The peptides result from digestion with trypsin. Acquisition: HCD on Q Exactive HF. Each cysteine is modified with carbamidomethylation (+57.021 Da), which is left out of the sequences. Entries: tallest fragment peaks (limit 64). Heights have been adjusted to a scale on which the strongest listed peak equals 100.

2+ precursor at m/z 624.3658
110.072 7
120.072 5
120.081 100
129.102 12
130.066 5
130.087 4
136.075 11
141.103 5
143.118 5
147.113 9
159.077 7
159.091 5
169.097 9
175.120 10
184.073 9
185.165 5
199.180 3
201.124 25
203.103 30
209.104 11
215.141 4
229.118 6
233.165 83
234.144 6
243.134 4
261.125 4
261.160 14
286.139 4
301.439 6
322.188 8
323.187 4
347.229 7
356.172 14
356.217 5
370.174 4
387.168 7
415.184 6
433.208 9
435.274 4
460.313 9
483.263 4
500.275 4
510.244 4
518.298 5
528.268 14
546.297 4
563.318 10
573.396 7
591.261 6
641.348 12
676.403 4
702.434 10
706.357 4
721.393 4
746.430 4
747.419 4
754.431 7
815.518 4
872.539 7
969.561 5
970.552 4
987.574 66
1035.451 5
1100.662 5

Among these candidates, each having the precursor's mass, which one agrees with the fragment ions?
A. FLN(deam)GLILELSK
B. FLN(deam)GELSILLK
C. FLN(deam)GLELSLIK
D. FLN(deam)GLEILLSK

Select D (FLN(deam)GLEILLSK). Looking at matched b and y ions, we get 11 for A, 8 for B, 11 for C and 13 for D.

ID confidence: 0.99
Fragment matches: 147.113: y1 +K; 234.144: y2 +S; 347.229: y3 +L; 460.313: y4 +L; 573.396: y5 +I; 702.434: y6 +E; 815.518: y7 +L; 872.539: y8 +G; 987.574: y9 +N(deam); 1100.662: y10 +L; 261.160: b2 +FL; 433.208: b4 +N(deam)G; 546.297: b5 +L; 129.102: y1-H2O; 130.087: y1-NH3; 969.561: y9-H2O; 970.552: y9-NH3; 233.165: a2; 518.298: a5; 201.124: int. LS; 215.141: int. LE-CO; 229.118: int. LN(deam); 243.134: int. LE; 286.139: int. LN(deam)G; 356.217: int. LEI; 415.184: int. N(deam)GLE; 120.081: immonium F